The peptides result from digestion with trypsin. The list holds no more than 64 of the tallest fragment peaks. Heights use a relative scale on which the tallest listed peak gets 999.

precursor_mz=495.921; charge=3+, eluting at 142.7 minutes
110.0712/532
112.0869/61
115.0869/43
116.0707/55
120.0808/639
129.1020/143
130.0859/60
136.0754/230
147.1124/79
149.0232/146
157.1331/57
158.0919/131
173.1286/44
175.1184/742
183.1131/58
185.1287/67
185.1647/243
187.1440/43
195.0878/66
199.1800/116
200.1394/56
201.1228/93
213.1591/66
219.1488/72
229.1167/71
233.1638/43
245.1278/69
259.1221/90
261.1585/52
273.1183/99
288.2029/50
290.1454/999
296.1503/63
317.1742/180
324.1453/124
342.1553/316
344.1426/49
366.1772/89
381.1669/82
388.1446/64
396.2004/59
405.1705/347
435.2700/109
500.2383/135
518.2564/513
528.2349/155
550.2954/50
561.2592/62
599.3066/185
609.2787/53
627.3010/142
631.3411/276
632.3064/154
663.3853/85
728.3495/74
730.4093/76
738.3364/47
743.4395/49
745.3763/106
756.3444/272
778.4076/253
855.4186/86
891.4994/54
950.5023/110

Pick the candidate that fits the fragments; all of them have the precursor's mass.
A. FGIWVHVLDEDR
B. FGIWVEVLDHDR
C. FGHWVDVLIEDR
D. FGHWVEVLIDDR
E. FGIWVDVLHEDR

Answer D: FGHWVEVLIDDR. How many b and y ions does each candidate match? 2 for A, 2 for B, 5 for C, 11 for D and 2 for E.

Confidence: confident
Matched peaks: y2 at 290.15, y1 at 175.12, immonium F at 120.08, immonium H at 110.07, y4 at 518.26, y3 at 405.17, b3 at 342.16, y5 at 631.34, b6 at 756.34, internal VL-CO at 185.16, a5 at 599.31, b4 at 528.23, b5 at 627.30, a4 at 500.24, y1-NH3 at 158.09, b3-H2O at 324.15, y2-NH3 at 273.12, internal VE-CO at 201.12, b7 at 855.42, internal GHW at 381.17, y6 at 730.41, a6 at 728.35, internal VE at 229.12, internal GH at 195.09, internal VL at 213.16, y3-NH3 at 388.14, immonium R-NH3 at 112.09, internal IDD at 344.14, b6-H2O at 738.34